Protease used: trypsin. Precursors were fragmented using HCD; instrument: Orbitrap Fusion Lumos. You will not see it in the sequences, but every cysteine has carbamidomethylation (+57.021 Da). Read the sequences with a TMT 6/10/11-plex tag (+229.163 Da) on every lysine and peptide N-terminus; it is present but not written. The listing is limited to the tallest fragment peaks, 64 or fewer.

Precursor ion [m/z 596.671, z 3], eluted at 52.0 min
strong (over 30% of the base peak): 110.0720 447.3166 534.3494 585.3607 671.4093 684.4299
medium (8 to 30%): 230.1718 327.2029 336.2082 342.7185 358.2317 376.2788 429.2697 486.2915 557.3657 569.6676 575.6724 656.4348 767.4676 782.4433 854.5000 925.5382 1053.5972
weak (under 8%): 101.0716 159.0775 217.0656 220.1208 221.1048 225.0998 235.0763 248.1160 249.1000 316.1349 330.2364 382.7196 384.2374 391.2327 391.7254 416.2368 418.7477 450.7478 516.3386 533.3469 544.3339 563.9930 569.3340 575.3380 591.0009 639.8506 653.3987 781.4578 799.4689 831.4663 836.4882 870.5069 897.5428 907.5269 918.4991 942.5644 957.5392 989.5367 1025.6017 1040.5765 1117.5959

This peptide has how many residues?
A total of 13 residues.

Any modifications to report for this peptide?
Yes, modified as follows: oxidation on M6.

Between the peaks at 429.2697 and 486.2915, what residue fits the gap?
The gap equals 57.0218 and corresponds to glycine (G), which has a residue mass of 57.0215.

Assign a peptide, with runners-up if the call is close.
{"QAGVVM(ox)SAQHSAK": "very high"}

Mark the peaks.
y3+ 534.35
b4+ 585.36
b5+ 684.43
y2+ 447.32
y4+ 671.41
Imm-H 110.07
b3+ 486.29
y1+ 376.28
cleaved tag 230.17
y4++ 336.21
a4+ 557.37
a5+ 656.43
b1+ 358.23
b9-CH4SO+ 1053.60
y4-H2O++ 327.20
b6-CH4SO+ 767.47
b7-CH4SO+ 854.50
b8-CH4SO+ 925.54
b2+ 429.27
y5-NH3+ 782.44
y5+ 799.47
int. M(ox)S-H2O 217.07
b8+ 989.54
b9+ 1117.60
b6+ 831.47
p-CH4SO+++ 575.34
b7+ 918.50
int. HS 225.10
a1+ 330.24
y4-H2O+ 653.40
y7+ 957.54
y5-H2O++ 391.23
y3-H2O+ 516.34
p-NH3+++ 591.00
Imm-Q 101.07
y8-CH4SO+ 1040.58
y5-NH3++ 391.73
int. M(ox)S 235.08
y6+ 870.51
y5-H2O+ 781.46
int. SA 159.08

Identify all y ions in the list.
y1, y2, y3, y4, y5, y6 and y7.

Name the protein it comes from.
DNA ligase (ligA, B8FP44), residues 571 to 583.

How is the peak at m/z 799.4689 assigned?
At m/z 799.4689: y5+, corresponding to the last 5 residues (QHSAK), charge 1+.

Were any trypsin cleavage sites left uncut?
The peptide contains none.